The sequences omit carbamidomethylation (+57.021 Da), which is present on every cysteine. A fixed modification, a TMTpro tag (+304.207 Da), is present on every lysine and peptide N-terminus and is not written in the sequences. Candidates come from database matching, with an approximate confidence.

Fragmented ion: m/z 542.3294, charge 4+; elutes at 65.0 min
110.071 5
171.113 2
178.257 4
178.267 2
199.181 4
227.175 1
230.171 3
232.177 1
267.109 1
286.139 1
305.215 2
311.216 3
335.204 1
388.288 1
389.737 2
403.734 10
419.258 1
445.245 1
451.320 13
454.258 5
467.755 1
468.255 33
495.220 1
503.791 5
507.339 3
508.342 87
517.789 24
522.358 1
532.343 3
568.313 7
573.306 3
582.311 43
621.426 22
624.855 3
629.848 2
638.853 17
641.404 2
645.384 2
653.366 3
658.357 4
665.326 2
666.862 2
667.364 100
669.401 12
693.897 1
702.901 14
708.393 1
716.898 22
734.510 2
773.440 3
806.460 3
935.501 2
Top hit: NLHHEVELGVLLGK (very strong)
Chemical formula: C86[13C]14H166N22[15N]4O26; Calculated mass: 2165.2818 Da; Intensity explained: 87%; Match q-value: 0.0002; Taxon: Mus musculus; Neutral mass: 2165.288 Da; Order not shown by the fragments: none
Matched peaks: 451.320 -> y1, 508.342 -> y2, 621.426 -> y3, 311.216 -> y3^2+, 734.510 -> y4, 419.258 -> b1, 532.343 -> b2, 669.401 -> b3, 335.204 -> b3^2+, 806.460 -> b4, 403.734 -> b4^2+, 935.501 -> b5, 468.255 -> b5^2+, 517.789 -> b6^2+, 582.311 -> b7^2+, 638.853 -> b8^2+, 667.364 -> b9^2+, 445.245 -> b9^3+, 716.898 -> b10^2+, 773.440 -> b11^2+, 573.306 -> b7-H2O^2+, 629.848 -> b8-H2O^2+, 658.357 -> b9-H2O^2+, 641.404 -> a3, 171.113 -> int(LG), 199.181 -> int(LL-CO), 227.175 -> int(LL), 267.109 -> int(HE), 495.220 -> int(HEVE), 110.071 -> imm. H, 305.215 -> whole tag

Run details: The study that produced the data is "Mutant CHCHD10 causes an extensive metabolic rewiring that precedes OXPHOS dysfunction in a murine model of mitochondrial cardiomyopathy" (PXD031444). Source organism: Mus musculus. The sample: material: heart. Protein digestion was performed with trypsin. Fragmentation was carried out by HCD, with Orbitrap Fusion Lumos as the instrument.